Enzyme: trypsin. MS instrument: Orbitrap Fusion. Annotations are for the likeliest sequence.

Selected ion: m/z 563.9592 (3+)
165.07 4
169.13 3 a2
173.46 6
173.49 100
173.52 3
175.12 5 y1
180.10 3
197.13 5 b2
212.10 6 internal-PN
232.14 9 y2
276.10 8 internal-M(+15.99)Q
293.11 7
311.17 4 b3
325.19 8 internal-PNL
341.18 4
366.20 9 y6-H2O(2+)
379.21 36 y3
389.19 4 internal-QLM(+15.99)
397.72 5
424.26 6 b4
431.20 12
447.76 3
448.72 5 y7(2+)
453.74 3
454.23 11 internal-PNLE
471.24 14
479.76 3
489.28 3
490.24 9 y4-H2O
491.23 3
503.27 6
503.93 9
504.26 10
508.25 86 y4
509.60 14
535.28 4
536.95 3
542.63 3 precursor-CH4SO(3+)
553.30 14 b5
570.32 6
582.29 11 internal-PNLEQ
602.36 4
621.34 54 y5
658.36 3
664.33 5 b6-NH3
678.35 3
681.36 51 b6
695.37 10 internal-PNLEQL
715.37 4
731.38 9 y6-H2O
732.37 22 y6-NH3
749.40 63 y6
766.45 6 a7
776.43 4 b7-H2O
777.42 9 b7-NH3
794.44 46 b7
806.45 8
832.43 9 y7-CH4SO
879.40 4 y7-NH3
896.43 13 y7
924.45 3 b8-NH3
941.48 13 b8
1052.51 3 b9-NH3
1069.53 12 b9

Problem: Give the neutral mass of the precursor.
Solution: (m/z − 1.00728) × 3 = 1688.856 Da.

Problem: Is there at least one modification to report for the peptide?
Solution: Yes, it is modified: oxidation on M8.

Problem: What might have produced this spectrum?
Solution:
  VPNLEQLM(+15.99)QLEFGR: 95%

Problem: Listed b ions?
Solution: b2, b3, b4, b5, b6, b7, b8 and b9.

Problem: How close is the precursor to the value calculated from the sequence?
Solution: The m/z should be 563.9591 in theory, so the error is +0.1 ppm.

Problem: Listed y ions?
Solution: y1, y2, y3, y4, y5, y6 and y7.

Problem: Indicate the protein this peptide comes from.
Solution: Collagen alpha-3(VI) chain (COL6A3, A0A8D0XST9), residues 1984 to 1997; number of other genes with the same peptide: 96.